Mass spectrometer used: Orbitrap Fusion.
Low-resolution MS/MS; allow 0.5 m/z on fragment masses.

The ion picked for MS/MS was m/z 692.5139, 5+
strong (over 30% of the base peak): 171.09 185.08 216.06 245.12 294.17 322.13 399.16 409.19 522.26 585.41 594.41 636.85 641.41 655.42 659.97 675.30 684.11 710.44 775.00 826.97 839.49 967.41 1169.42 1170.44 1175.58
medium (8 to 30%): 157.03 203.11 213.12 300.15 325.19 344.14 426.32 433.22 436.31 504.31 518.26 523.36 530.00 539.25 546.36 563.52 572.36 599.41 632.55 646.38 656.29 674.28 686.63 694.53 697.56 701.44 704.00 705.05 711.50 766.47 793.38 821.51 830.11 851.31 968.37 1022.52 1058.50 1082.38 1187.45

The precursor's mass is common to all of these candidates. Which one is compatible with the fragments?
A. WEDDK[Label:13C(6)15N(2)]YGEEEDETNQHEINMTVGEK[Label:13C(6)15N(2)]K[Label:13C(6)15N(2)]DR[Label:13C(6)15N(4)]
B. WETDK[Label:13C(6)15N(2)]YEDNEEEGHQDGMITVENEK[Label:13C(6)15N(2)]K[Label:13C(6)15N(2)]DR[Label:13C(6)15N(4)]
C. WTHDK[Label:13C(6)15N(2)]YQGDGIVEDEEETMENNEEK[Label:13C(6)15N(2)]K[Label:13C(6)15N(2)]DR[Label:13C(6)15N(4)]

Candidate C. Matches among the b and y ions: 6 for A, 10 for B and 22 for C.

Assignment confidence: 99%
Ion assignments: 185.08 -> y1 | 213.12 -> b3^2+ | 300.15 -> y2 | 436.31 -> y3 | 530.00 -> y8^2+ | 572.36 -> y4 | 594.41 -> y9^2+ | 641.41 -> y15^3+ | 655.42 -> b11^2+ | 659.97 -> y10^2+ | 701.44 -> y5 | 705.05 -> b12^2+ | 710.44 -> y11^2+ | 775.00 -> y12^2+ | 826.97 -> b14^2+ | 839.49 -> b6 or y13^2+ | 967.41 -> b7 | 968.37 -> b7 M+1 | 1058.50 -> y8 | 1187.45 -> y9